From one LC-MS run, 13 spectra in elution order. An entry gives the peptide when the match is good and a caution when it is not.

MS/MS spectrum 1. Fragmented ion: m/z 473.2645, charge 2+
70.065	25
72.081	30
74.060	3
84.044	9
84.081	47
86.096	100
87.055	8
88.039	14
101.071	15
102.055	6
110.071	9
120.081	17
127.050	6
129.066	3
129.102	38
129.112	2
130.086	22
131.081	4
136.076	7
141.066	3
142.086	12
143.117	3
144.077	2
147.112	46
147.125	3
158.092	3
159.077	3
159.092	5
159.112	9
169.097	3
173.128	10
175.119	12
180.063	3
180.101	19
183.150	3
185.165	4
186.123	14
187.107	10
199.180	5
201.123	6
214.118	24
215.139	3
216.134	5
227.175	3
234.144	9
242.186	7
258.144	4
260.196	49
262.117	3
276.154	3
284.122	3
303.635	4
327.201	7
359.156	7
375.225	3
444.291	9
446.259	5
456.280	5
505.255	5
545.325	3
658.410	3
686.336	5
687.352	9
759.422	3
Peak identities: immonium V at 72.081, immonium K-NH3 at 84.081, immonium L/I at 86.096, immonium D at 88.039, y1-H2O at 129.102, y1-NH3 at 130.086, y1 at 147.112, a1 at 159.112, a2 at 216.134, y2-H2O at 242.186, y2 at 260.196, b3 at 359.156, y3 at 375.225, y4-H2O at 456.280, b6 at 686.336, y7 at 759.422
Rank 1: K[Carboxymethyl]GDIVDIK 75%

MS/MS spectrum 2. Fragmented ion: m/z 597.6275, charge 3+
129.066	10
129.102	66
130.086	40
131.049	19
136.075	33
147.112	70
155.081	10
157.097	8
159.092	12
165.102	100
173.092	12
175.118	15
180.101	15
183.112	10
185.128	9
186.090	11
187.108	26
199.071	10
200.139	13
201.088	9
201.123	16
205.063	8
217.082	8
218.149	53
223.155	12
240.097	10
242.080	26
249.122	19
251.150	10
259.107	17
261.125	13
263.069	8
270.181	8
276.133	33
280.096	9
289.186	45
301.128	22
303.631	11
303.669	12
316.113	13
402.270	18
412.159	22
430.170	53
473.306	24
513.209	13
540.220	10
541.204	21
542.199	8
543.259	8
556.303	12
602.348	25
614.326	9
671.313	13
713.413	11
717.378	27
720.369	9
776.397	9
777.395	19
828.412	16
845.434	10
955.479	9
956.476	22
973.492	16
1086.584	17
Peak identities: y1-H2O at 129.102, y1-NH3 at 130.086, immonium Y at 136.075, y1 at 147.112, y2-H2O at 200.139, y2-NH3 at 201.123, y2 at 218.149, b2-NH3 at 259.107, b2 at 276.133, y3 at 289.186, int(N[Deamidated]EA) at 316.113, y4 at 402.270, int(EYH-H2O) at 412.159, int(EYH) at 430.170, y5 at 473.306, y6 at 602.348, y7 at 717.378, y8-NH3 at 828.412, y8 at 845.434, y9-H2O at 955.479, y9 at 973.492, y10 at 1086.584
Rank 1: FQEYHIQQN[Deamidated]EALAAK 98%

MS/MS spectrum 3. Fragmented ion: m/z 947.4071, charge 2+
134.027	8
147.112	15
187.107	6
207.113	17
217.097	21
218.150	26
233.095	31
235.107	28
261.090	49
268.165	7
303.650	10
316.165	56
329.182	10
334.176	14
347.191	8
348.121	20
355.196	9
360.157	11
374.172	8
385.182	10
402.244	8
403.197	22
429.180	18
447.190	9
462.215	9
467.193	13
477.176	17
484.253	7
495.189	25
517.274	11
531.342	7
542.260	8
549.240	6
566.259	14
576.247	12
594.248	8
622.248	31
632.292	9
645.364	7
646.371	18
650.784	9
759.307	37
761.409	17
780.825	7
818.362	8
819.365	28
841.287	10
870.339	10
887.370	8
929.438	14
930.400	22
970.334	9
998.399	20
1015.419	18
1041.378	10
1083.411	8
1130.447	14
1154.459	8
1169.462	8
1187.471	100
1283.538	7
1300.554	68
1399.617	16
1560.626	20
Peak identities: y1 at 147.112, int(SV) at 187.107, a2 at 207.113, b2-H2O at 217.097, y2 at 218.150, b2 at 235.107, b3-H2O at 316.165, y3-H2O at 329.182, b3 at 334.176, y3 at 347.191, y4 at 462.215, y5 at 622.248, y11++ at 650.784, y6 at 759.307, y7-NH3 at 870.339, y7 at 887.370, y8-NH3 at 998.399, y8 at 1015.419, y9 at 1130.447, y10-H2O at 1169.462, y10 at 1187.471, y11-NH3 at 1283.538, y11 at 1300.554, y12 at 1399.617
Rank 1: FSVC[Carbamidomethyl]VLGDQQHC[Carbamidomethyl]DEAK as its M+1 isotope 30%

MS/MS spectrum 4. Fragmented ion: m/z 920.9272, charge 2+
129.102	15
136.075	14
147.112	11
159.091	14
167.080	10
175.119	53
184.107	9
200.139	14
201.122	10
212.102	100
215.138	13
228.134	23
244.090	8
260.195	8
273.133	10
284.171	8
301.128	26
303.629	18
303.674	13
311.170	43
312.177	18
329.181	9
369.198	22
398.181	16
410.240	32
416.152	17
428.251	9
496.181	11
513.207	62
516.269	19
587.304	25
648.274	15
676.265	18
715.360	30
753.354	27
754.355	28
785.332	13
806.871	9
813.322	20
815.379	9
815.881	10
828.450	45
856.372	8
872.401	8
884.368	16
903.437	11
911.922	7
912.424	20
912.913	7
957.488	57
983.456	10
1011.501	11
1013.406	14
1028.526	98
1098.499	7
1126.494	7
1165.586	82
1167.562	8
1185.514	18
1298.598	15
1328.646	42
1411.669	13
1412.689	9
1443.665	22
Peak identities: immonium Y at 136.075, immonium W at 159.091, y1 at 175.119, a2 at 184.107, b2 at 212.102, int(NW-CO) at 273.133, int(NW) at 301.128, y2 at 312.177, y3 at 369.198, b3 at 398.181, int(NWD) at 416.152, b4-NH3 at 496.181, b4 at 513.207, y4 at 516.269, y5 at 587.304, a5 at 648.274, b5 at 676.265, y6 at 715.360, a6 at 785.332, y13-NH3++ at 806.871, b6 at 813.322, y13++ at 815.379, y13++ isotope at 815.881, y7 at 828.450, a7 at 856.372, y14++ at 872.401, b7 at 884.368, precursor-H2O++ at 911.922, y8 at 957.488, y9-NH3 at 1011.501, b8 at 1013.406, y9 at 1028.526, a9 at 1098.499, b9 at 1126.494, y10 at 1165.586, y11 at 1328.646, y12 at 1443.665
Rank 1: PNWDYHAEIQAFGHR 99%

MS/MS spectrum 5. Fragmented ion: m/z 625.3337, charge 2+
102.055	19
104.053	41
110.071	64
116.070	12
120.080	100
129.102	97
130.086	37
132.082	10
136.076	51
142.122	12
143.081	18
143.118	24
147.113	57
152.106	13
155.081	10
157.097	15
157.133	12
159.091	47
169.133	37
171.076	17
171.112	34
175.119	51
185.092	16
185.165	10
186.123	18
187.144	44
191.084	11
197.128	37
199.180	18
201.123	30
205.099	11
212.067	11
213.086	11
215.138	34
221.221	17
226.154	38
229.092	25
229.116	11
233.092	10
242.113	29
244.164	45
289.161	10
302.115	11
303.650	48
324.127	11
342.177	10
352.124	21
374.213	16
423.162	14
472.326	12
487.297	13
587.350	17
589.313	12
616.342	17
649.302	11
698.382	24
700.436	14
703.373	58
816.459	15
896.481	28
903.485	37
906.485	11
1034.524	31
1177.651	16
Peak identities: immonium E at 102.055, immonium M at 104.053, y1 at 175.119, a2 at 187.144, b2-H2O at 197.128, b2 at 215.138, y4 at 374.213, y5 at 487.297, y6 at 616.342, y7 at 703.373, y8 at 816.459, y9 at 903.485, y10 at 1034.524
Rank 1: LTMSLSELGAAR as its M+1 isotope 99%

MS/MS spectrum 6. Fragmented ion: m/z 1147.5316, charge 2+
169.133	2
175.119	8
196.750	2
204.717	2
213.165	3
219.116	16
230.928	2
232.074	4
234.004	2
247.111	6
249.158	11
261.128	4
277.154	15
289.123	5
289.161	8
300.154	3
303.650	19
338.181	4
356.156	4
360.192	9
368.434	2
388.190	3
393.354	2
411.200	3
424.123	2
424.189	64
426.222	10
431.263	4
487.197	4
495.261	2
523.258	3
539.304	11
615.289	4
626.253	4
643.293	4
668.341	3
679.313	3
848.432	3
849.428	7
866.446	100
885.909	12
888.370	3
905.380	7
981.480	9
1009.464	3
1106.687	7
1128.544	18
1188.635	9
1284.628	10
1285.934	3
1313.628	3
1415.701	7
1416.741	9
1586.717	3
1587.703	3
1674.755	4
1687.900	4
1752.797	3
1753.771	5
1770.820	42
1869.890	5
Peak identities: y1 at 175.119, int(M[Oxidation]V-CO) at 219.116, int(M[Oxidation]V) at 247.111, a2 at 249.158, int(IM[Oxidation]) at 261.128, b2 at 277.154, y2 at 289.161, int(PSGN) at 356.156, b3-CH4SO at 360.192, b3 at 424.189, y3 at 426.222, int(PSGNM) at 487.197, a4 at 495.261, b4 at 523.258, y4 at 539.304, y5 at 668.341, y7-H2O at 848.432, y7-NH3 at 849.428, y7 at 866.446, y16++ at 885.909, y8 at 981.480, y9 at 1128.544, y11 at 1284.628, y16-H2O at 1752.797, y16 at 1770.820, y17 at 1869.890
Rank 1: YIM[Oxidation]VPSGNMGVFDPTEIHNR as its M+1 isotope 90%

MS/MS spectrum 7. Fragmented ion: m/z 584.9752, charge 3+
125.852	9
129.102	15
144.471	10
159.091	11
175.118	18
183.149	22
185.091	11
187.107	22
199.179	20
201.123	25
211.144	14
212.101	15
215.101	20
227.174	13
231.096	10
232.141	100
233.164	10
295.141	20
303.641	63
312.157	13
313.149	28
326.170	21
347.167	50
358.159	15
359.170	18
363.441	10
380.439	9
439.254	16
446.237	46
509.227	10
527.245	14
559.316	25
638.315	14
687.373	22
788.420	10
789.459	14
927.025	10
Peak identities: y1 at 175.118, int(PI-CO) at 183.149, int(PS) at 185.091, a2 at 187.107, int(PI) at 211.144, b2 at 215.101, y2 at 232.141, int(PSQ-H2O) at 295.141, b3 at 312.157, int(PSQ) at 313.149, int(PID) at 326.170, y3 at 347.167, int(PIDL) at 439.254, y4 at 446.237, b5-H2O at 509.227, b5 at 527.245, y5 at 559.316, int(PSQPID) at 638.315, y6 at 687.373, y7 at 788.420
Rank 1: VDPSQPIDLTQLVN[Deamidated]GR 99%

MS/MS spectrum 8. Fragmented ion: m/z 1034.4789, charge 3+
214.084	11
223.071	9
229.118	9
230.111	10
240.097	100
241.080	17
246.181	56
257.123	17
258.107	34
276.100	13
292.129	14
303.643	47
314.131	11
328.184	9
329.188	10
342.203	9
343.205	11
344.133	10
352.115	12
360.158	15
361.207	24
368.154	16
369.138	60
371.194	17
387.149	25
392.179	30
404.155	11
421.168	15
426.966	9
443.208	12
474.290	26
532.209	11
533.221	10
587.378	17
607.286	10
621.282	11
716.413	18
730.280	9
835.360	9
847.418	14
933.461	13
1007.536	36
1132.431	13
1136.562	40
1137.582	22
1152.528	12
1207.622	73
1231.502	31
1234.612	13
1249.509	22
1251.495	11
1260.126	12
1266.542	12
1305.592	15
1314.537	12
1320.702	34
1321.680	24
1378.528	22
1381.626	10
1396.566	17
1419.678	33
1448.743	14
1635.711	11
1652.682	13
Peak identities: int(LD) at 229.118, a2 at 230.111, b2-H2O at 240.097, b2-NH3 at 241.080, y2 at 246.181, int(QQ) at 257.123, b2 at 258.107, int(M[Oxidation]Q) at 276.100, int(YQ) at 292.129, int(LDV) at 328.184, int(LLD) at 342.203, y3 at 361.207, b3-H2O at 369.138, int(QEL) at 371.194, b3 at 387.149, int(EYQ) at 421.168, y4 at 474.290, y5 at 587.378, y6 at 716.413, b6-H2O at 730.280, y8 at 1007.536, b9-H2O at 1132.431, y9 at 1136.562, y10 at 1207.622, b10-H2O at 1231.502, b10 at 1249.509, y11 at 1320.702, b11-H2O at 1378.528, b11 at 1396.566, y12 at 1448.743, b13 at 1652.682
Rank 1: EQEMTEMRDVM[Oxidation]QQQLAEYQELLDVK as its M+1 isotope 98%

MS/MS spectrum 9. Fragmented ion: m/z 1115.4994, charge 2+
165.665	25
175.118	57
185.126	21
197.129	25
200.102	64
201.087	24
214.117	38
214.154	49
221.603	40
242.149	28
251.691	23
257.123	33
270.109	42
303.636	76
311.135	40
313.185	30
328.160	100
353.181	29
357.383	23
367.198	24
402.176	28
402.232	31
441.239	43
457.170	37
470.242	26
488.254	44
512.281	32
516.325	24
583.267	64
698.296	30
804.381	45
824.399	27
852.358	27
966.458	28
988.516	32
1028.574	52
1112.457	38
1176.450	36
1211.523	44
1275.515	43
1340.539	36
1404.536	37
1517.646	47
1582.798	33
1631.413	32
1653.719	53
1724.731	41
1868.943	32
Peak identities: y1 at 175.118, b2 at 200.102, b3-NH3 at 311.135, int(QLA) at 313.185, b3 at 328.160, b4 at 441.239, b5 at 512.281, y4 at 583.267, y5 at 698.296, y9 at 1176.450, y10-CH4SO at 1211.523, y10 at 1275.515, y11 at 1404.536, y12 at 1517.646, y14-CH4SO at 1653.719
Rank 1: AQQLAAELEVEM[Oxidation]MADMYNR as its M+1 isotope 50%; else AQQLAAELEVEMM[Oxidation]ADMYNR as its M+1 isotope 45%
Same sequence; the site is what is uncertain.

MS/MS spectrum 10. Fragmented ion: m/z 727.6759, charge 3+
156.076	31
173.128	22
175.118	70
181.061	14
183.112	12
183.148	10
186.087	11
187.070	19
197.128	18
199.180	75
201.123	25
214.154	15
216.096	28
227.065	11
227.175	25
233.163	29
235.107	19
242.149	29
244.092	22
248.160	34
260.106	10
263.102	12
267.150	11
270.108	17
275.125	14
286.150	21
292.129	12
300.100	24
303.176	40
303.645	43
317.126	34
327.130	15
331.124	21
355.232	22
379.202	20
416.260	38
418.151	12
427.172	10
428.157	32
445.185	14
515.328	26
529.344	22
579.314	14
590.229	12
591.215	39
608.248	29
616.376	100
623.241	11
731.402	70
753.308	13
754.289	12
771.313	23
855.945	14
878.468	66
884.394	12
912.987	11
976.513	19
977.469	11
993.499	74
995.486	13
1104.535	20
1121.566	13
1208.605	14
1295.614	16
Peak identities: int(LS-CO) at 173.128, y1 at 175.118, int(LS-H2O) at 183.112, b2 at 186.087, int(LL-CO) at 199.180, int(LS) at 201.123, int(LQ-CO) at 214.154, int(SQ) at 216.096, int(LL) at 227.175, int(DF-CO) at 235.107, int(LQ) at 242.149, int(QD) at 244.092, int(MQ) at 260.106, int(DF) at 263.102, y2-NH3 at 286.150, int(QY) at 292.129, b3-NH3 at 300.100, y2 at 303.176, b3 at 317.126, int(YY) at 327.130, int(SQD) at 331.124, int(LLQ) at 355.232, y3 at 416.260, b4-H2O at 427.172, b4-NH3 at 428.157, b4 at 445.185, y4 at 529.344, b5-NH3 at 591.215, b5 at 608.248, y5 at 616.376, y6 at 731.402, b6-H2O at 753.308, b6-NH3 at 754.289, b6 at 771.313, y7 at 878.468, b7 at 884.394, y8 at 993.499, y9-NH3 at 1104.535, y9 at 1121.566, y11 at 1295.614
Rank 1: QGMQYYLSSQDFDSLLQR as its M+2 isotope 99%

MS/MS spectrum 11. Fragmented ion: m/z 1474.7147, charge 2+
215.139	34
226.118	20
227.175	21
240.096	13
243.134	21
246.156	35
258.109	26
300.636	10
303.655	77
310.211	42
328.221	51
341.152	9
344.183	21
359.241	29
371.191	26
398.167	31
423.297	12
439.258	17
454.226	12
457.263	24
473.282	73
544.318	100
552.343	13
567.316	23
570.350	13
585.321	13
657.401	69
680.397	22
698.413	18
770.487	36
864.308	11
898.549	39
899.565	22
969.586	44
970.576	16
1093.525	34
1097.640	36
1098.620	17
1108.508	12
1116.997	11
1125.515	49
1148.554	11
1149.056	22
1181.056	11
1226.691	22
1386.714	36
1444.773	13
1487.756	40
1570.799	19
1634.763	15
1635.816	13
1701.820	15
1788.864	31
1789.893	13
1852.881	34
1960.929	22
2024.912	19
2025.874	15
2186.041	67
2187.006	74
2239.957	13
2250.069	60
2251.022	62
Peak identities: int(LT) at 215.139, int(QP) at 226.118, b2 at 227.175, int(EQ-H2O) at 240.096, int(LE) at 243.134, y2 at 246.156, int(EQ) at 258.109, b3-H2O at 310.211, b3 at 328.221, int(TLE) at 344.183, y3 at 359.241, int(LEQ) at 371.191, int(PQGD) at 398.167, b4-H2O at 423.297, int(LTLE) at 457.263, y4 at 473.282, y5 at 544.318, b5-H2O at 552.343, b5 at 570.350, y6 at 657.401, b6-H2O at 680.397, b6 at 698.413, y7 at 770.487, y8 at 898.549, y9 at 969.586, y20-CH4SO++ at 1093.525, y10 at 1097.640, y20-NH3++ at 1116.997, y20++ at 1125.515, y11 at 1226.691, y12 at 1386.714, y13 at 1487.756, y16-CH4SO at 1788.864, y16 at 1852.881, y18-CH4SO at 1960.929, y18 at 2024.912, y20-CH4SO at 2186.041
Rank 1: LLTLEQPQGDSM[Oxidation]MTC[Carbamidomethyl]EQAQLLANLAR as its M+1 isotope 50%; else LLTLEQPQGDSMM[Oxidation]TC[Carbamidomethyl]EQAQLLANLAR as its M+1 isotope 45%
Same sequence; the site is what is uncertain.

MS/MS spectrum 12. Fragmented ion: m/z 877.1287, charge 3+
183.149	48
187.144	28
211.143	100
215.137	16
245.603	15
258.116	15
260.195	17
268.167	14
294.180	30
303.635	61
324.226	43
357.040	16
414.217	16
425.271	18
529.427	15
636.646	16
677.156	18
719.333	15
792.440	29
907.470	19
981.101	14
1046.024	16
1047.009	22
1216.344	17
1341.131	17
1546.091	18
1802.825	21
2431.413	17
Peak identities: y3++ at 187.144, b2 at 215.137, y2 at 260.195, b3-H2O at 294.180, int(PLL) at 324.226, b4 at 425.271, y8 at 792.440, y9 at 907.470
Rank 1: LTPLLPPPLTDM[Oxidation]DSTLDSSTGSLLK as its M+1 isotope 85%

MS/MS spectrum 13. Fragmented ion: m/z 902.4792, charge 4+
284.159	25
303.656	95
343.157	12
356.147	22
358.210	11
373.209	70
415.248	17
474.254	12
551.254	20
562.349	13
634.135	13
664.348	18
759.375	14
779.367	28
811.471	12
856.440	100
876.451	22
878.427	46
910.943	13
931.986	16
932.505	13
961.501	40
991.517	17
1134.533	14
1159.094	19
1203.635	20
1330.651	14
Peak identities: b3-H2O at 284.159, y3 at 373.209, b4 at 415.248, y4 at 474.254, y7 at 759.375, y8 at 856.440, y17++ at 931.986, y21++ at 1159.094
Rank 1: TSLILSLVGEEFPEEVPPRAEEITIPADVTPEK as its M+1 isotope 60%

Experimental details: Organisms in this study: Caenorhabditis elegans and Homo sapiens. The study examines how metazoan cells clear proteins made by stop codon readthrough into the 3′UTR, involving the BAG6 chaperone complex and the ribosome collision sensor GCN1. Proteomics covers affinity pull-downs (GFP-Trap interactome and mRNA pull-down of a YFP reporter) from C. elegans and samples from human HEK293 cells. The proteins had been digested by trypsin. Mass spectrometer: Q Exactive HF. Fragmentation method: HCD.